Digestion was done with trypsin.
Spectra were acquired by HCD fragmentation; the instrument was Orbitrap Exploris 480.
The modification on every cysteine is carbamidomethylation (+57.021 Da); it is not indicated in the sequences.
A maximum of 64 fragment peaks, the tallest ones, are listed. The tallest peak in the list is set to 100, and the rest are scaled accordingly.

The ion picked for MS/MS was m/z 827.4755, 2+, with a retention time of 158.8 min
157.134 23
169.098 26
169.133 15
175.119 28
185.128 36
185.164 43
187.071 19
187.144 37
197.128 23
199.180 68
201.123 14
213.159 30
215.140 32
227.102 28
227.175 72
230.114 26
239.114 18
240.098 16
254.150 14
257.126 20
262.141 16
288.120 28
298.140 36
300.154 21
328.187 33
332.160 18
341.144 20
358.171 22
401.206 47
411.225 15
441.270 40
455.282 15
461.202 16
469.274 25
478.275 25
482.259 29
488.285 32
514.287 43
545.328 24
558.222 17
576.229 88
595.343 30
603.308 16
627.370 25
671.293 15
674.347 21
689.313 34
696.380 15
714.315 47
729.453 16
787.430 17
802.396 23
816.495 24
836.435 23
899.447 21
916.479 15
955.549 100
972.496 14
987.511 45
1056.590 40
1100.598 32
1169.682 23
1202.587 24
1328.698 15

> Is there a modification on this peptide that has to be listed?
None.

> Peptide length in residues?
Length: 16 residues.

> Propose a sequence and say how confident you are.
LLVDILAELADGNAVK (prob. 99%)

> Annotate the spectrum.
488.285 y5 | 603.308 y6 | 674.347 y7 | 787.430 y8 | 916.479 y9 | 987.511 y10 | 1100.598 y11 | 1328.698 y13 | 227.175 b2 | 441.270 b4 | 899.447 y9-NH3 | 199.180 a2 | 300.154 LAD internal | 328.187 LVD internal

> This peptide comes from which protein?
Excisionase (Rmet_2344, Q1LKV5), residues 62 to 77.

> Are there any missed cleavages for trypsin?
Zero.

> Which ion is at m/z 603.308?
The ion observed at m/z 603.308 is y6. It represents the last 6 residues (DGNAVK), charge 1+.